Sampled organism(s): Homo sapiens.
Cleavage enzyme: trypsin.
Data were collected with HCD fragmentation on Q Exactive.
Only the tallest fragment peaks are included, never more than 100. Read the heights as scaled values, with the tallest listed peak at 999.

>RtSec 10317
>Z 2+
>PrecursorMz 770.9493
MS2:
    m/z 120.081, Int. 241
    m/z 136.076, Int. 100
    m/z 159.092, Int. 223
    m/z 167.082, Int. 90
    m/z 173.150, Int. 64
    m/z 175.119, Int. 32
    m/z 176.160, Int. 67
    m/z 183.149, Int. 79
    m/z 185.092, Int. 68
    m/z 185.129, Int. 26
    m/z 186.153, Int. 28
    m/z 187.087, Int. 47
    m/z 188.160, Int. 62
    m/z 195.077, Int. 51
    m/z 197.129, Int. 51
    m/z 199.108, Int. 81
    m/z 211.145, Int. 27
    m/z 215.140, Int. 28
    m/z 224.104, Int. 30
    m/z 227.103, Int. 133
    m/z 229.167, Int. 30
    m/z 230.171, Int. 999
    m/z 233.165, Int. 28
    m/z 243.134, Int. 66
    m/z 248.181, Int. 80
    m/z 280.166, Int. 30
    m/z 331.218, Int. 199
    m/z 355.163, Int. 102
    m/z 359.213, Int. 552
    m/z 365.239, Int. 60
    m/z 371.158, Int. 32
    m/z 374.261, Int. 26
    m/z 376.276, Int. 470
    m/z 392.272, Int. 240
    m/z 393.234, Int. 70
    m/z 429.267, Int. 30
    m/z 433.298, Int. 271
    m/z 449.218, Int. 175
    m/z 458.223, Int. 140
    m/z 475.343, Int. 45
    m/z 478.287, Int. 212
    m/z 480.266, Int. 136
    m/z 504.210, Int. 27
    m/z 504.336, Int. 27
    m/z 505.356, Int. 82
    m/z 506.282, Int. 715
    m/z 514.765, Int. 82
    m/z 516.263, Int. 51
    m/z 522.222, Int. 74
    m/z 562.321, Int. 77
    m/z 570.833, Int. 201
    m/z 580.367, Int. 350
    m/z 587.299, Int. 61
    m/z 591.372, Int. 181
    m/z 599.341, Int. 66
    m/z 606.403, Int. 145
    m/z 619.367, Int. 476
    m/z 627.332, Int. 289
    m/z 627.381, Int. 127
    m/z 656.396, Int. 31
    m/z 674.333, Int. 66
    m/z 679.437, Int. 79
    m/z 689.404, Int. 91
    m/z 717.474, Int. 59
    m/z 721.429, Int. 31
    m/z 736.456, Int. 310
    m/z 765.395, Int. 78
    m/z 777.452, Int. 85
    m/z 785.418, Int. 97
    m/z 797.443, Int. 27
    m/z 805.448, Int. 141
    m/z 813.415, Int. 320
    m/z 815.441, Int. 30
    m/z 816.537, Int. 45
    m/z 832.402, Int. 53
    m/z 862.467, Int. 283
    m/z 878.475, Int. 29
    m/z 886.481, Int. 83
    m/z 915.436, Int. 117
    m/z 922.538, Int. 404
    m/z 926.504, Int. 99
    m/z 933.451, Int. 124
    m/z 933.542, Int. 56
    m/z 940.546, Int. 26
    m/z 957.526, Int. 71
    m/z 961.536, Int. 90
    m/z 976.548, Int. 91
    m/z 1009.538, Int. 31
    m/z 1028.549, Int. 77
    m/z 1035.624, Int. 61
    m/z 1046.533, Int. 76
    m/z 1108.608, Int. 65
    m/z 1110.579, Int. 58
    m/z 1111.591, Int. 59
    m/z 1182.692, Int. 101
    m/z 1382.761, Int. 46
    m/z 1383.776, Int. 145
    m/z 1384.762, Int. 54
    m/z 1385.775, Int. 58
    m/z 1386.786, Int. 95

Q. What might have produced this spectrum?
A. (tmt)-EFIWGVFGK(tmt)
Confidence: secure, 99%

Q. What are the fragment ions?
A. tag ion (230.17) | b2 (506.28) | b1 (359.21) | b3 (619.37) | y1 (376.28) | y6 (922.54) | y3 (580.37) | y5 (736.46) | b5 (862.47) | y2 (433.30) | Imm-F (120.08) | Imm-W (159.09) | a2 (478.29) | a1 (331.22) | a3 (591.37) | b4 (805.45) | y8 (1182.69) | b6 (961.54) | a4 (777.45) | y4 (679.44) | b7 (1108.61) | y7 (1035.62) | a6 (933.54)

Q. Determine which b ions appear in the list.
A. b1, b2, b3, b4, b5, b6 and b7.